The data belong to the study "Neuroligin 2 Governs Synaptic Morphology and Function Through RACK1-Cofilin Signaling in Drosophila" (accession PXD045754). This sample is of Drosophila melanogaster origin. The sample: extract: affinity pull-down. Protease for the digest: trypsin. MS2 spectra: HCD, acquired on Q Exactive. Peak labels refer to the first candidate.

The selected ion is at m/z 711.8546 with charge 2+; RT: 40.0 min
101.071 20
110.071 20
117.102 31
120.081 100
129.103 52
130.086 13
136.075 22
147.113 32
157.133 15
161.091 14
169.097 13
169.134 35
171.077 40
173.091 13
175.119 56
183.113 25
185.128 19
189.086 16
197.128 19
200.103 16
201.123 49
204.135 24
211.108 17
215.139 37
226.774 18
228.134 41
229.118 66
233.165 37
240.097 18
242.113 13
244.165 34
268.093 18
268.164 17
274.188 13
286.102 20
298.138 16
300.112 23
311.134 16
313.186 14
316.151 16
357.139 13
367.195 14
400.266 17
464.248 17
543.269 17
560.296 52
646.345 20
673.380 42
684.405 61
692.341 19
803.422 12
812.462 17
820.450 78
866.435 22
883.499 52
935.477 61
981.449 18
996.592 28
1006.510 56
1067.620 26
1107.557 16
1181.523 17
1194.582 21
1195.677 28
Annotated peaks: [(147.113, "y(1) +K"), (244.165, "y(2) +P"), (400.266, "y(3) +R"), (560.296, "y(4) +C[Carbamidomethyl]"), (673.380, "y(5) +I"), (820.450, "y(6) +F"), (935.477, "y(7) +D"), (1006.510, "y(8) +A"), (1107.557, "y(9) +T"), (1194.582, "y(10) +S"), (229.118, "b(2) +LD"), (316.151, "b(3) +S"), (129.103, "y(1)-H2O"), (130.086, "y(1)-NH3"), (543.269, "y(4)-NH3"), (803.422, "y(6)-NH3"), (211.108, "b(2)-H2O"), (298.138, "b(3)-H2O"), (201.123, "a(2)"), (120.081, "Imm-F")]
Matches:
  LDSTADFIC[Carbamidomethyl]RPK (0.99)
Modifications: carbamidomethylation on C9; Elemental formula: C61H99N17O20S; Mass error: -1.9 ppm; Intensity explained: 43%; Bond coverage: 10 of 11; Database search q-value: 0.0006; Measured neutral mass: 1421.695 Da
Probable second peptide in the scan: VQQALAQPAVLER [z=2] - y(1) 175.119, b(2) 228.134, y(6) 684.405, y(7) 812.462, y(8) 883.499, y(10) 1067.620, y(11) 1195.677